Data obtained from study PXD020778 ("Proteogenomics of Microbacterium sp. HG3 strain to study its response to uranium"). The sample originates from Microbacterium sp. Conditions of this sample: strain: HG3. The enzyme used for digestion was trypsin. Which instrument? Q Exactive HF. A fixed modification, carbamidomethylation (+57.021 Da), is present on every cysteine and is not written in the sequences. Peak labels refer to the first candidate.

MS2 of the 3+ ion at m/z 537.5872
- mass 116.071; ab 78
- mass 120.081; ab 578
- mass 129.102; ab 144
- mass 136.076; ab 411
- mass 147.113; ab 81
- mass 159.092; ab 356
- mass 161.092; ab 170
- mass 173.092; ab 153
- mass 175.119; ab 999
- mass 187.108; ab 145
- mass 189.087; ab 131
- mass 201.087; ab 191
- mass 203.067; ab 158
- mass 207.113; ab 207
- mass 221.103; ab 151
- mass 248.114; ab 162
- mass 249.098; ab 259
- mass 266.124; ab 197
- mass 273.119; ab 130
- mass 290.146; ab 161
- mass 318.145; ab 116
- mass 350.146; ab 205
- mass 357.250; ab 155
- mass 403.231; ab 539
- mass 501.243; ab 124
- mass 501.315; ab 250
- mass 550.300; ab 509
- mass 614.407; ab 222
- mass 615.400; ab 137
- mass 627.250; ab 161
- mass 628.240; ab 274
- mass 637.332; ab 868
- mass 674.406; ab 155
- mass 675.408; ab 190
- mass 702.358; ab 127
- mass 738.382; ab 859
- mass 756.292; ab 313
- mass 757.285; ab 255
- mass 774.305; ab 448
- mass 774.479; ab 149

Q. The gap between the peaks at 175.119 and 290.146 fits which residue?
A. The observed gap, 115.027, agrees with the residue mass of aspartate (D), 115.027.

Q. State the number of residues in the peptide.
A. It has 13 residues.

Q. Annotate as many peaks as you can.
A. imm F 120.081, imm Y 136.076, int TS-CO 161.092, y1+ 175.119, int TS 189.087, b2-H2O+ 248.114, b2-NH3+ 249.098, b2+ 266.124, y2-NH3+ 273.119, y2+ 290.146, b3-NH3+ 350.146, y3+ 403.231, y4+ 550.300, b5-H2O+ 627.250, b5-NH3+ 628.240, y5+ 637.332, y6+ 738.382, b6-H2O+ 756.292, b6-NH3+ 757.285, b6+ 774.305

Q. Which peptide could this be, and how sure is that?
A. QHTYDEVTSFIDR
Match probability: 99%